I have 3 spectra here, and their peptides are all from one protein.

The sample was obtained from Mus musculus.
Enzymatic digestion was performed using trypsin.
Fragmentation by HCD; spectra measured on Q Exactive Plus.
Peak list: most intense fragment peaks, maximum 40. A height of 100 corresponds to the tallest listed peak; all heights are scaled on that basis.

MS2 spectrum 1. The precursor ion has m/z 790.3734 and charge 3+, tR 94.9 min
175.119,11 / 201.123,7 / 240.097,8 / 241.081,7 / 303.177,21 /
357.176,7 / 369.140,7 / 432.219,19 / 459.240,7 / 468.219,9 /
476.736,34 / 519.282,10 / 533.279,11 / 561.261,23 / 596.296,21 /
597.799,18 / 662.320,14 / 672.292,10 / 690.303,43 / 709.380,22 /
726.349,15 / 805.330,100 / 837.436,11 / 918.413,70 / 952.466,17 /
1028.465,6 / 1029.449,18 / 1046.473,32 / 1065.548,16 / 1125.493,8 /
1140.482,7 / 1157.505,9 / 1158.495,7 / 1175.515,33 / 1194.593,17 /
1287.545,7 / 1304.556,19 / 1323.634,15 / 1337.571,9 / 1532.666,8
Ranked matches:
1. KMQAHIQDLEEQLDEEEGAR | confident
Assigned peaks:
| m/z | ion |
|---|---|
| 175.119 | y1 |
| 303.177 | y3 |
| 432.219 | y4 |
| 561.261 | y5 |
| 690.303 | y6 |
| 805.330 | y7 |
| 918.413 | y8 |
| 1046.473 | y9 |
| 1175.515 | y10 |
| 1304.556 | y11 |
| 1532.666 | y13 |
| 459.240 | b4 |
| 596.296 | b5 |
| 709.380 | b6 |
| 837.436 | b7 |
| 952.466 | b8 |
| 476.736 | b8 2+ |
| 1065.548 | b9 |
| 533.279 | b9 2+ |
| 1194.593 | b10 |
| 597.799 | b10 2+ |
| 1323.634 | b11 |
| 662.320 | b11 2+ |
| 726.349 | b12 2+ |
| 672.292 | y6-H2O |
| 1028.465 | y9-H2O |
| 1029.449 | y9-NH3 |
| 1157.505 | y10-H2O |
| 1158.495 | y10-NH3 |
| 468.219 | b8-NH3 2+ |
| 357.176 | int IQD |

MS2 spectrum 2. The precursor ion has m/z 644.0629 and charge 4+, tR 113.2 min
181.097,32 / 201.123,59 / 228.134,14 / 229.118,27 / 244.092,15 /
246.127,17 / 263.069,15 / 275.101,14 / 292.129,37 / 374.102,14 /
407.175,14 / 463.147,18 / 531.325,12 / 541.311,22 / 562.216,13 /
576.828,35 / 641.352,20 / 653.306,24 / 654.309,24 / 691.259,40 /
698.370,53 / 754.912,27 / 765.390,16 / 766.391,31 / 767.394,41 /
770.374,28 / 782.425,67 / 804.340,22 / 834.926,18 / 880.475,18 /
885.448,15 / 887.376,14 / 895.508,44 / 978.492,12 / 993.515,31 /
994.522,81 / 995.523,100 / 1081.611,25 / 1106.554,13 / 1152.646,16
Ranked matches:
1. VEDM[Oxidation]AELTC[Carbamidomethyl]LNEASVLHNLKDR | confident
Assigned peaks:
| m/z | ion |
|---|---|
| 531.325 | y4 |
| 782.425 | y6 |
| 895.508 | y7 |
| 1081.611 | y9 |
| 541.311 | y9 2+ |
| 1152.646 | y10 |
| 576.828 | y10 2+ |
| 641.352 | y11 2+ |
| 698.370 | y12 2+ |
| 754.912 | y13 2+ |
| 834.926 | y14 2+ |
| 885.448 | y15 2+ |
| 229.118 | b2 |
| 562.216 | b5 |
| 691.259 | b6 |
| 804.340 | b7 |
| 1106.554 | y19-H2O 2+ |
| 887.376 | b8-H2O |
| 201.123 | a2 |
| 228.134 | int LN |
| 244.092 | int NE |
| 263.069 | int DM[Oxidation] |
| 463.147 | int EDM[Oxidation]A |

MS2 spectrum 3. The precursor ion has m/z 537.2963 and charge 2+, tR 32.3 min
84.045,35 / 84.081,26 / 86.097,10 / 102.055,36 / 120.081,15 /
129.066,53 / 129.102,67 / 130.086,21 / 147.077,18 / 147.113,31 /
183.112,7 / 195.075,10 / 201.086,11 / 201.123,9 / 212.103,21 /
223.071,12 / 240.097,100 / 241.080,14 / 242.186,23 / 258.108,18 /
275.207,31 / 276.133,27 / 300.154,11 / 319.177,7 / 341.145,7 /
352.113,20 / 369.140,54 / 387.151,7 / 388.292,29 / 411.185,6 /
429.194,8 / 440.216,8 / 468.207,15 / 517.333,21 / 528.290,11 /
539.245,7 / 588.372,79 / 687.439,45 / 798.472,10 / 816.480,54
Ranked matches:
1. EQEVAELKK | confident
Assigned peaks:
| m/z | ion |
|---|---|
| 147.113 | y1 |
| 275.207 | y2 |
| 388.292 | y3 |
| 517.333 | y4 |
| 588.372 | y5 |
| 687.439 | y6 |
| 816.480 | y7 |
| 258.108 | b2 |
| 387.151 | b3 |
| 129.102 | y1-H2O |
| 130.086 | y1-NH3 |
| 798.472 | y7-H2O |
| 240.097 | b2-H2O |
| 241.080 | b2-NH3 |
| 369.140 | b3-H2O |
| 468.207 | b4-H2O |
| 539.245 | b5-H2O |
| 102.055 | a1 |
| 528.290 | p-H2O 2+ |
| 201.086 | int AE |
| 242.186 | int LK |
| 300.154 | int EVA |
| 429.194 | int EVAE |
| 84.045 | immonium E-H2O |
| 84.081 | immonium K-NH3 |
| 86.097 | immonium L/I |

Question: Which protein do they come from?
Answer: Myosin-10 (Myh10, Q61879).